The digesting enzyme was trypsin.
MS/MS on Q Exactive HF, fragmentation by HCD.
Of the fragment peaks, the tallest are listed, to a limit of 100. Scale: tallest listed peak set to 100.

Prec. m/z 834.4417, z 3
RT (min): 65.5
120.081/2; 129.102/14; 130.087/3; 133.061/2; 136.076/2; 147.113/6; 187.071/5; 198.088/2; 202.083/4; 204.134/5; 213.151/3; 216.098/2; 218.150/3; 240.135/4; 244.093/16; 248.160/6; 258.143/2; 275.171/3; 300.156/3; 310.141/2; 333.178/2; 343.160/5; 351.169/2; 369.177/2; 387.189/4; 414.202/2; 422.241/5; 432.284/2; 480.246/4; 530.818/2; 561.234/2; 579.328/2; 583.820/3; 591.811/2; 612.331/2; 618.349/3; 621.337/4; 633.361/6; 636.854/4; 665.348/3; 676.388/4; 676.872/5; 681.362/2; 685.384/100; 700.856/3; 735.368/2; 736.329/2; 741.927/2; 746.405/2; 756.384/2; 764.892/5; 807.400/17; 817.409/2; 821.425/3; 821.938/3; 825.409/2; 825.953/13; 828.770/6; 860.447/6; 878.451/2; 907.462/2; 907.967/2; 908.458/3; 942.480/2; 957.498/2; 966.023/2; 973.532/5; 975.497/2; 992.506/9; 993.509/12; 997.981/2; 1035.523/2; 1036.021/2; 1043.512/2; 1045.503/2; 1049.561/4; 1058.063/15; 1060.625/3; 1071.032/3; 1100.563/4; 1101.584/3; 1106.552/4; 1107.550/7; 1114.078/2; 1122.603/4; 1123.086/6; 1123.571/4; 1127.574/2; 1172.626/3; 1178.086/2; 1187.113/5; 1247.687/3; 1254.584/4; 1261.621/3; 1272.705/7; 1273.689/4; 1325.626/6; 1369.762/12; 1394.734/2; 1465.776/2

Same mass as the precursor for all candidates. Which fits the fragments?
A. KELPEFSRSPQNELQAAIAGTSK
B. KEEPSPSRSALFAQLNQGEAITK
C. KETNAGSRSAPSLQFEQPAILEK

Option: B; peptide: KEEPSPSRSALFAQLNQGEAITK. The b and y ion matches total 5 for A, 26 for B and 5 for C.

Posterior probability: 99%
Annotated peaks: immonium F (120.081), y1-H2O (129.102), y1-NH3 (130.087), y1 (147.113), b2-H2O (240.135), y2 (248.160), b2 (258.143), b3-H2O (369.177), b3 (387.189), y4 (432.284), b11++ (591.811), y6 (618.349), b12++ (665.348), b13++ (700.856), y7 (746.405), b14-NH3++ (756.384), b14++ (764.892), b15++ (821.425), precursor-NH3+++ (828.770), y8 (860.447), b16++ (878.451), b17++ (942.480), y18-NH3++ (957.498), y18++ (966.023), y9 (973.532), b19++ (1035.523), b19++ isotope (1036.021), y20-NH3++ (1049.561), y20++ (1058.063), b20++ (1071.032), y10 (1101.584), y21-NH3++ (1114.078), y21++ (1122.603), b21++ (1127.574), y11 (1172.626), b22++ (1178.086), y22++ (1187.113)
Probably mixed in: EGIPPDQQRLIFAGK, charge 2, m/z 834.96; its peaks: b2 (187.071), y2 (204.134), y3 (275.171), b3 (300.156), y4 (422.241), y9 (1060.625), y11 (1272.705), y12 (1369.762), b13 (1465.776)